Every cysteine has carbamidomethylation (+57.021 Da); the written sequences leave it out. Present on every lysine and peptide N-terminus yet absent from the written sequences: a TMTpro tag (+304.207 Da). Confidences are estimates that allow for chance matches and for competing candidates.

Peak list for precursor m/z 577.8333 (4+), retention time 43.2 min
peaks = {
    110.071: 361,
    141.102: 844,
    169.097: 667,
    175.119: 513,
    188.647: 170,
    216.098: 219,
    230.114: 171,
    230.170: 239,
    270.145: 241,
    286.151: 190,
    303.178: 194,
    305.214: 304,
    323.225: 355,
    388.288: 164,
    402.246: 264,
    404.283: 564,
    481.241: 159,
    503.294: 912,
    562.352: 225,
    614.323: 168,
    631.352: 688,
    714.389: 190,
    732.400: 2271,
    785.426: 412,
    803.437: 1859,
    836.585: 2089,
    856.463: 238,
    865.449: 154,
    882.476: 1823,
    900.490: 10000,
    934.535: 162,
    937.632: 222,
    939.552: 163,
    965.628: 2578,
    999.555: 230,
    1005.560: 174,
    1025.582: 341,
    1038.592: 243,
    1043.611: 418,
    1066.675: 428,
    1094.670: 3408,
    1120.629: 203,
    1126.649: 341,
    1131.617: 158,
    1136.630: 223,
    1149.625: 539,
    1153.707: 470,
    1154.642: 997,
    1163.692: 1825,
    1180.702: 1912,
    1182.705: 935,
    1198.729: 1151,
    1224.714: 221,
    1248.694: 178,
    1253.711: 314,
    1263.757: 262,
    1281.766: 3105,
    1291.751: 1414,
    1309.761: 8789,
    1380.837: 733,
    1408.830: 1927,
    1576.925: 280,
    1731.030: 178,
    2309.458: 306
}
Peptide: VKEESQVPATQTVQR, 0.99
Modified residues: only the fixed ones | Calculated mass: 2307.3044 Da | Precursor mass error: -0.1 ppm | Neutral mass: 2307.304 Da
Peak annotations: 141.102 int(PA-CO), 169.097 int(PA), 175.119 y1, 216.098 int(SQ), 230.114 int(TQ), 270.145 int(PAT), 286.151 y2-NH3, 303.178 y2, 305.214 tag ion, 402.246 y3, 404.283 b1, 503.294 y4, 562.352 int(KE), 614.323 y5-NH3, 631.352 y5, 714.389 y6-H2O, 732.400 y6, 785.426 y7-H2O, 803.437 y7, 836.585 b2, 882.476 y8-H2O, 900.490 y8, 937.632 a3, 965.628 b3, 999.555 y9, 1066.675 a4, 1094.670 b4, 1163.692 b5-H2O, 1281.766 a6, 1291.751 b6-H2O, 1309.761 b6, 1380.837 a7, 1408.830 b7, 1576.925 b9

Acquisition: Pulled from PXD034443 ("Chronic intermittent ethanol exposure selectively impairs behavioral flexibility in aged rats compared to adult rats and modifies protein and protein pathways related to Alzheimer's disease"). Organism: Rattus norvegicus. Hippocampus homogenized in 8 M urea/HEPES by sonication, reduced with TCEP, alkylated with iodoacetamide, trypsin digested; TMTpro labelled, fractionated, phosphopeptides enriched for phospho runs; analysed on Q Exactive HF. The sample: material: hippocampus; time: young adult (8 weeks old at start); tmt mix: ethanol gavage and water gavage rats; fraction: 2. For digestion, trypsin was used. Instrument for these spectra: Q Exactive HF.